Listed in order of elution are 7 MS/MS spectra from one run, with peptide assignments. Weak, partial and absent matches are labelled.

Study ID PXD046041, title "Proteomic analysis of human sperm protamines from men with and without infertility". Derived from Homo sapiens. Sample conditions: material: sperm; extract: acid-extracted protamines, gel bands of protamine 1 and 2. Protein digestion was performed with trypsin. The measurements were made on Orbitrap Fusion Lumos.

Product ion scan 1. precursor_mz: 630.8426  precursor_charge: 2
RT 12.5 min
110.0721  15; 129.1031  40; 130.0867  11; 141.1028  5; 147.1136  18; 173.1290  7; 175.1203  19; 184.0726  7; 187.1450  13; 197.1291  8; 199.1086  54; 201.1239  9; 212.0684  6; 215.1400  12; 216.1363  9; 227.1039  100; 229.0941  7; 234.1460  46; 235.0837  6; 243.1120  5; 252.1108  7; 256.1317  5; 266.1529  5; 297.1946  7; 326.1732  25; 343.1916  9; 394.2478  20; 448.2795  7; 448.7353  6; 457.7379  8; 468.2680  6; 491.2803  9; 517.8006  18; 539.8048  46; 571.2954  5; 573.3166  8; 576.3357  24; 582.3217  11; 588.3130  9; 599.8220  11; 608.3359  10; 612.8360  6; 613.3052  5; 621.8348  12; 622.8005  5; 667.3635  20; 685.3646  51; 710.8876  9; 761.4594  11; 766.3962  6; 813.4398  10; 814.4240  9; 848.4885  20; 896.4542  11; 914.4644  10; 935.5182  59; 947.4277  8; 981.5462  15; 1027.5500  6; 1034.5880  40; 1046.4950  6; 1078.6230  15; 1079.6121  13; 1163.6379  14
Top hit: PEVSSK[Carbamidomethyl]GATISK, probability 75%
Peak identities:
y1-H2O	129.1031
y1-NH3	130.0867
y1	147.1136
int(IS-CO)	173.1290
int(TI-CO)	187.1450
int(TI-H2O)	197.1291
a2	199.1086
int(IS)	201.1239
int(TI)	215.1400
y2-H2O	216.1363
b2	227.1039
y2	234.1460
b3	326.1732
y4	448.2795
b9-H2O++	448.7353
b9++	457.7379
y9++	468.2680
y10++	517.8006
y11-H2O++	573.3166
y6	576.3357
y11++	582.3217
precursor-H2O++	621.8348
b6	685.3646
y7	761.4594
y8	848.4885
b9-H2O	896.4542
b9	914.4644
y9	935.5182
b10	1027.5500
y10	1034.5880
y11	1163.6379

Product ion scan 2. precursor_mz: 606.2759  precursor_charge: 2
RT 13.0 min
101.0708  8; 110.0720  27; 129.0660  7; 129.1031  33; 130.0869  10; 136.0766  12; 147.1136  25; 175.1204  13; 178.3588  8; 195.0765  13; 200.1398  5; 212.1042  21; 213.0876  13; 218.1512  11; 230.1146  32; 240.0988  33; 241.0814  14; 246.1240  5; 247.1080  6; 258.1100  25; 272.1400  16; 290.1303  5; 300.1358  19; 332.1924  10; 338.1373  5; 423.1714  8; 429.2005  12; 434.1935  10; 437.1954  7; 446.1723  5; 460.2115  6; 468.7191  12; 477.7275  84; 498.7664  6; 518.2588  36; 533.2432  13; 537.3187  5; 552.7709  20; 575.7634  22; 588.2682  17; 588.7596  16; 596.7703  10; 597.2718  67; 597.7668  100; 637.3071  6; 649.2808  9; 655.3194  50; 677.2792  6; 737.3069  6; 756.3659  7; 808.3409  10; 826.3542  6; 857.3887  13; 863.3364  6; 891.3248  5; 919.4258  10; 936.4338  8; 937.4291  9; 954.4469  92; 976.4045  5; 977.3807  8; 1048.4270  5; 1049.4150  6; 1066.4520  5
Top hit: QEPW[Oxidation]HGENAK, probability 75%
Peak identities:
a1	101.0708
imm H	110.0720
y1-H2O	129.1031
y1-NH3	130.0869
y1	147.1136
y2-H2O	200.1398
y2	218.1512
a2	230.1146
b2-H2O	240.0988
b2-NH3	241.0814
b2	258.1100
int(PW[Oxidation]-CO)	272.1400
int(PW[Oxidation])	300.1358
y3	332.1924
b3-NH3	338.1373
y7++	429.2005
int(PW[Oxidation]H)	437.1954
y8-H2O++	468.7191
y8++	477.7275
y5	518.2588
y9-H2O++	533.2432
precursor-H2O++	597.2718
precursor-NH3++	597.7668
y6-H2O	637.3071
y6	655.3194
int(PW[Oxidation]HGEN)	737.3069
y7	857.3887
b7-NH3	863.3364
y8-H2O	936.4338
y8-NH3	937.4291
y8	954.4469
b8-H2O	976.4045
b8-NH3	977.3807

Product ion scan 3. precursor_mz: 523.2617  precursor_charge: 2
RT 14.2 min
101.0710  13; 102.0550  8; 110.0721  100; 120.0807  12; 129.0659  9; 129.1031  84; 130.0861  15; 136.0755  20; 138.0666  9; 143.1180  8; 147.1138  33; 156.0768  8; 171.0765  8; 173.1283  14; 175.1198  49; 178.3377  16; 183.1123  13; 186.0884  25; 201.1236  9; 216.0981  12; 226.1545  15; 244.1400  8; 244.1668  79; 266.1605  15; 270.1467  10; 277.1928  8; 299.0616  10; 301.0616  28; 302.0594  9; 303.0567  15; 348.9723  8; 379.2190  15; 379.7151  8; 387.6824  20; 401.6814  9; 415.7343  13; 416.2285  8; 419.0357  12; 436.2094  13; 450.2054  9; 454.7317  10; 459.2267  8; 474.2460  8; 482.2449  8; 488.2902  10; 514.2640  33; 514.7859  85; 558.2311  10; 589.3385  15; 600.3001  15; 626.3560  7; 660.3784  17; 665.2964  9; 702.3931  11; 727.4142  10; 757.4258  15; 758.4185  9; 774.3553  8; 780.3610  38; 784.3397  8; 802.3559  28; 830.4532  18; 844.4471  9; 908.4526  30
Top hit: HKEM[Dioxidation]PFPK, probability 90%
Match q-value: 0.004 | Residues whose order the peaks leave open: E3-M4, P5-F6
Peak identities:
imm E	102.0550
imm H	110.0721
imm F	120.0807
y1-H2O	129.1031
y1-NH3	130.0861
y1	147.1138
y2-H2O	226.1545
y2	244.1668
b2	266.1605
b6++	401.6814
b7++	450.2054
y7++	454.7317
y4	488.2902
precursor-H2O++	514.2640
b4	558.2311
y6	780.3610
b6-H2O	784.3397
b6	802.3559
y7	908.4526

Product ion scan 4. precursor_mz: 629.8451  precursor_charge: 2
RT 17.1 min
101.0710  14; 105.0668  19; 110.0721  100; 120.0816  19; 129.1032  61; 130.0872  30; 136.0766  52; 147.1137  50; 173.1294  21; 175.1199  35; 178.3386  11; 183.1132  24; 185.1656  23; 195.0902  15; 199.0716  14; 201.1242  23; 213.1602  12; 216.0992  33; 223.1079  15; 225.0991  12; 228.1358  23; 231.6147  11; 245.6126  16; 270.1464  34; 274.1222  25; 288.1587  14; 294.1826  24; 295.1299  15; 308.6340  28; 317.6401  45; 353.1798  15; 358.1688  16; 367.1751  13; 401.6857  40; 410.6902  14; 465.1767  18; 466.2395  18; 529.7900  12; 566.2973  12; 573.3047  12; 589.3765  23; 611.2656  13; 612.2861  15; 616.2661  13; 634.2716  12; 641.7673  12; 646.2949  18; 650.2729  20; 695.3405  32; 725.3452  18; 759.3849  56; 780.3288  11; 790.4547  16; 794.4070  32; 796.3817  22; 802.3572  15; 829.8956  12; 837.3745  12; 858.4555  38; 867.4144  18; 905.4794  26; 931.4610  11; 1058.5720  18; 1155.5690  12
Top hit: LSSLVIQM[Dioxidation]AHK, probability 90%
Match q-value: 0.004 | Residues whose order the peaks leave open: Q7-H10
Peak identities:
imm Q	101.0710
imm H	110.0721
y1-H2O	129.1032
y1-NH3	130.0872
y1	147.1137
a2	173.1294
b2-H2O	183.1132
b2	201.1242
b3-H2O	270.1464
b3	288.1587
y9++	529.7900
y10++	573.3047
y5	646.2949
y6	759.3849
y7	858.4555
y9	1058.5720

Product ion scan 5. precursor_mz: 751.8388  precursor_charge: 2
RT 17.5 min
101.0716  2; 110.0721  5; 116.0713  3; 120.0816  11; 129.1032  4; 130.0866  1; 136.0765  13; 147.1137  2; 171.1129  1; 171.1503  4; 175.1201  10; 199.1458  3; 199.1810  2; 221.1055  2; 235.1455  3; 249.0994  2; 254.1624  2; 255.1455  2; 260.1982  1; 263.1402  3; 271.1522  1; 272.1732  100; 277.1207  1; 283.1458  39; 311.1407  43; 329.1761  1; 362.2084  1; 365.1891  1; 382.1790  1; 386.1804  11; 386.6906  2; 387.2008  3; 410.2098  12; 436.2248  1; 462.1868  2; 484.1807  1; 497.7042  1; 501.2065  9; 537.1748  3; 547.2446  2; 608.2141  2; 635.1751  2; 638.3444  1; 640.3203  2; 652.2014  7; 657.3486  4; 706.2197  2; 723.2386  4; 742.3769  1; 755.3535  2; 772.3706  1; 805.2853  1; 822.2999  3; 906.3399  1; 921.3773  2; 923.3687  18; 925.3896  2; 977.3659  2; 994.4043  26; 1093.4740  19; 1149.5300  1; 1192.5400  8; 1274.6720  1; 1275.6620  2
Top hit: FYVVAC[Trioxidation]DNRDPR, probability 90%
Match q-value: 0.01 | Residues whose order the peaks leave open: F1-Y2, N8-R9
Peak identities:
imm F	120.0816
imm Y	136.0765
int(VA)	171.1129
int(VV-CO)	171.1503
y1	175.1201
int(VV)	199.1458
int(YV-CO)	235.1455
y2-H2O	254.1624
y2-NH3	255.1455
int(YV)	263.1402
int(NR)	271.1522
y2	272.1732
a2	283.1458
b2	311.1407
int(YVV)	362.2084
int(DNR)	386.1804
y6++	386.6906
y3	387.2008
b3	410.2098
y7++	462.1868
y8++	497.7042
int(DNRD)	501.2065
int(C[Trioxidation]DNR)	537.1748
y9++	547.2446
y5-NH3	640.3203
y5	657.3486
y6-NH3	755.3535
y6	772.3706
y7-NH3	906.3399
y7	923.3687
y8	994.4043
y9	1093.4740
y10	1192.5400

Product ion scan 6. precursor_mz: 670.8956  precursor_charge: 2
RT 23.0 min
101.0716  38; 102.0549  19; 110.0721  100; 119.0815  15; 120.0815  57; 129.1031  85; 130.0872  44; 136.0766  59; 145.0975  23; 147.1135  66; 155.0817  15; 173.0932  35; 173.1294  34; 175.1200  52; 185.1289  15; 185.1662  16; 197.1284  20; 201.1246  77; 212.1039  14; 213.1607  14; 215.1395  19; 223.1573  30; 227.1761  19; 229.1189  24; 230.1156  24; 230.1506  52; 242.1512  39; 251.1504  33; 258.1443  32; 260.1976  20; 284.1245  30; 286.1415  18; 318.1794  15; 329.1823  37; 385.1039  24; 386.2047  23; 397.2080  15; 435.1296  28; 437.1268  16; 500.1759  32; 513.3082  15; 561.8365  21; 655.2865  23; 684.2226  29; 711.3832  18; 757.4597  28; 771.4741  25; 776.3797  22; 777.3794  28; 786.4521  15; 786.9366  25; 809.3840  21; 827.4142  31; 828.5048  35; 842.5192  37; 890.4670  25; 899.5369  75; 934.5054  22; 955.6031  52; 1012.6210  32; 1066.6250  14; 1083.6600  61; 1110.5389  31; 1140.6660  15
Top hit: TVQIAAVVD[Carbamidomethyl]VIR, probability 70%
Peak identities:
imm Q	101.0716
a2	173.1294
y1	175.1200
b2	201.1246
int(AAV)	242.1512
b3	329.1823
b5	513.3082
y10-H2O++	561.8365
y6	757.4597
y7	828.5048
y8	899.5369
y9	1012.6210
y10	1140.6660

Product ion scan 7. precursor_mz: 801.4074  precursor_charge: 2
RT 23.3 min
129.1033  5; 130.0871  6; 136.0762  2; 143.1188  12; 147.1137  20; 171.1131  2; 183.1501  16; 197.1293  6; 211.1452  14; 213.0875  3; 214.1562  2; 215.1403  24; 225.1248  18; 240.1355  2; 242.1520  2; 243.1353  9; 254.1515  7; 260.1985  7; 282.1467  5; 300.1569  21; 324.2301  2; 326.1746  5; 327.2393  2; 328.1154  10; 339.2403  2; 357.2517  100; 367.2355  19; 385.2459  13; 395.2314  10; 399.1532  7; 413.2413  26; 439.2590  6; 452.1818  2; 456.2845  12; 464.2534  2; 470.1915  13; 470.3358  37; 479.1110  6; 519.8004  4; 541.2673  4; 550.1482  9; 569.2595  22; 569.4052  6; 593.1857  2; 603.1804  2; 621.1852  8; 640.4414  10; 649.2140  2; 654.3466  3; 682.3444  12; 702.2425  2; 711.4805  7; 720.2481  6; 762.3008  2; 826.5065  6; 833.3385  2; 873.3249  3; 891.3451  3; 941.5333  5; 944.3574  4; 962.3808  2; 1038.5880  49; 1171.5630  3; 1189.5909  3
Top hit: ELGIC[Trioxidation]PDDAAVIPIK, probability 90%
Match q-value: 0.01 | Residues whose order the peaks leave open: E1-L2
Peak identities:
y1-H2O	129.1033
y1-NH3	130.0871
int(LG-CO)	143.1188
y1	147.1137
int(LG)	171.1131
int(IP-CO)	183.1501
int(IP)	211.1452
int(PD)	213.0875
a2	215.1403
b2-H2O	225.1248
int(AAV)	242.1520
b2	243.1353
y2	260.1985
b3-H2O	282.1467
b3	300.1569
int(IPI)	324.2301
int(PDD)	328.1154
y3-H2O	339.2403
y3	357.2517
a4	385.2459
b4-H2O	395.2314
int(PDDA)	399.1532
b4	413.2413
int(PDDAA)	470.1915
y4	470.3358
int(C[Trioxidation]PDD)	479.1110
y10++	519.8004
int(PDDAAV)	569.2595
y5	569.4052
y6	640.4414
y7	711.4805
y8	826.5065
b8	891.3451
y9	941.5333
b9	962.3808
y10	1038.5880
y11-H2O	1171.5630
y11	1189.5909